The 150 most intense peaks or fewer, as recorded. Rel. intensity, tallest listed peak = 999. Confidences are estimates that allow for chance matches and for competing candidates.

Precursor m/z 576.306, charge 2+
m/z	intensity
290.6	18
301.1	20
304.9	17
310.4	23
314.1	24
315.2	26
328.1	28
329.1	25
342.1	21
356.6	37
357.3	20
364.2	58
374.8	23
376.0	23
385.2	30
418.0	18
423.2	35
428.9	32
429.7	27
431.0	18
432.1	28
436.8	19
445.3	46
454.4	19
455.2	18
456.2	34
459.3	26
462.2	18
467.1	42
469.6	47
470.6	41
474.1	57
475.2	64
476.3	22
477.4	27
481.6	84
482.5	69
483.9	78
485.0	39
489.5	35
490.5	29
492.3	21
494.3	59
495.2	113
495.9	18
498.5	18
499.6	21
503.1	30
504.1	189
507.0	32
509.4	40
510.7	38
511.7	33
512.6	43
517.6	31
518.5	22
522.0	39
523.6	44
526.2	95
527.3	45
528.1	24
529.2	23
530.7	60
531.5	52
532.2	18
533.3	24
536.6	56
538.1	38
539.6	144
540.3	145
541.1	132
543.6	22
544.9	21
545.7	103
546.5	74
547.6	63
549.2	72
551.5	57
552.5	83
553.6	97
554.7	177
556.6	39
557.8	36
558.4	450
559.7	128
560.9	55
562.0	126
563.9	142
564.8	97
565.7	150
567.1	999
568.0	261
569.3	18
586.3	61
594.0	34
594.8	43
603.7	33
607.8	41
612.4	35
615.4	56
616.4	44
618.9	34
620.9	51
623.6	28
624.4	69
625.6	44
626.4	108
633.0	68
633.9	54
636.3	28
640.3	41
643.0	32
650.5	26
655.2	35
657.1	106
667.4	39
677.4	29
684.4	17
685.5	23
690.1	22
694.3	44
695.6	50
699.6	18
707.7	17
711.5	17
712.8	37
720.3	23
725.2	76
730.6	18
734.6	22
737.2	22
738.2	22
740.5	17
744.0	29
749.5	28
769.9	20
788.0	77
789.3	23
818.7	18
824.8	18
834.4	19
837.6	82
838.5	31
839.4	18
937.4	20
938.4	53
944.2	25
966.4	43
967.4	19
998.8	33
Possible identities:
1. GQQLVMMPNK(+6.02), probability 0.98
Calculated mass: 1150.5934 Da
Bond coverage: 4 of 9
Measured neutral mass: 1150.597 Da
Residues the ladder does not order: G1-Q2, Q3-L4, M7-K10
Annotated peaks:
495.2	y4
526.2	b5
567.1	p-H2O²⁺
626.4	y5
657.1	b6
725.2	y6
966.4	y8
967.4	y8 M+1

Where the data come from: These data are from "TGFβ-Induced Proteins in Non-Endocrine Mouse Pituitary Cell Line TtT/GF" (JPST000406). Species sampled: Mus musculus. Recorded for this sample: strain: TtT/GF; material: cultured cells; silac mix: vehicle (light) and SB431542 TGFβ receptor I inhibitor (heavy); fraction: fraction 22. Digestion of the proteins employed trypsin. The mass spectrometer used for acquisition was LTQ Orbitrap. Fragments were measured at unit resolution, so match them within 0.5 m/z.